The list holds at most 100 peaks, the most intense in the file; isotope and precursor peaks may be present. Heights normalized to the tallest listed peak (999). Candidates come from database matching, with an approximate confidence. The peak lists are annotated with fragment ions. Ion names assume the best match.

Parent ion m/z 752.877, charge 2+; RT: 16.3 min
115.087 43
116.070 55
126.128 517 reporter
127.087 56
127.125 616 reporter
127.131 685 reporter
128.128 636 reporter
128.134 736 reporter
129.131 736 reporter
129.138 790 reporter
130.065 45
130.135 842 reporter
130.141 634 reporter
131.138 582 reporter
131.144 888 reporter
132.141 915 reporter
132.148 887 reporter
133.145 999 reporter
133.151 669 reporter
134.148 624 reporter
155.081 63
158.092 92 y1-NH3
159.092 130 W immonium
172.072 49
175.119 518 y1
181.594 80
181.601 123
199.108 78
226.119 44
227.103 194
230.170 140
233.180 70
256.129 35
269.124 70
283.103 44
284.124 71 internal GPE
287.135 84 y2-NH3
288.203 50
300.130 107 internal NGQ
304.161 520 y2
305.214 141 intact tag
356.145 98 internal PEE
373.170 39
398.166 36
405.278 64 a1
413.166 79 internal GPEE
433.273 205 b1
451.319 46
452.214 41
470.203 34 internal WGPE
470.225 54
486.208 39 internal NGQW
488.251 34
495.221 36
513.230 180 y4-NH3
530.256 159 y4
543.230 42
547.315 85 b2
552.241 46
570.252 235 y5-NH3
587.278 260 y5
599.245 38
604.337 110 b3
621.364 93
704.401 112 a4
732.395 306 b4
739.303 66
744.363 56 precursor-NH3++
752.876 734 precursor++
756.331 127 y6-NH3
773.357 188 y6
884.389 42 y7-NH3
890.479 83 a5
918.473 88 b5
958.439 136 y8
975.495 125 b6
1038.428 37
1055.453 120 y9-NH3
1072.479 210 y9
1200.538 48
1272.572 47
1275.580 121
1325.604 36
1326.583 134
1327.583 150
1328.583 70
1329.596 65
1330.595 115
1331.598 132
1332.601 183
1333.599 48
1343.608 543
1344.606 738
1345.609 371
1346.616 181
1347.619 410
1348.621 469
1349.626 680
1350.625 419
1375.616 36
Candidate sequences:
  [+304.2071]-QNGQWGPEER | 0.99
Mods: a TMTpro tag on the N-terminus | Formula: C58[13C]7H98N18[15N]2O21 | Calculated mass: 1503.7391 Da | Explained intensity: 72% | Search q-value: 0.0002 | Species: Mus musculus | Measured neutral mass: 1503.739 Da

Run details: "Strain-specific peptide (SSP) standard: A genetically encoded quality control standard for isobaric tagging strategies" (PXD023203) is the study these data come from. The material is from Mus musculus. Recorded for this sample: material: liver; mixed channels: liver from 8 mouse strains (129S1/SvImJ, A/J, C57BL/6J, CAST/EiJ, NOD/ShiLtJ, NZO/HlLtJ, PWK/PhJ, WSB/EiJ). The peptides result from digestion with trypsin. Instrument = Orbitrap Eclipse; fragmentation = HCD.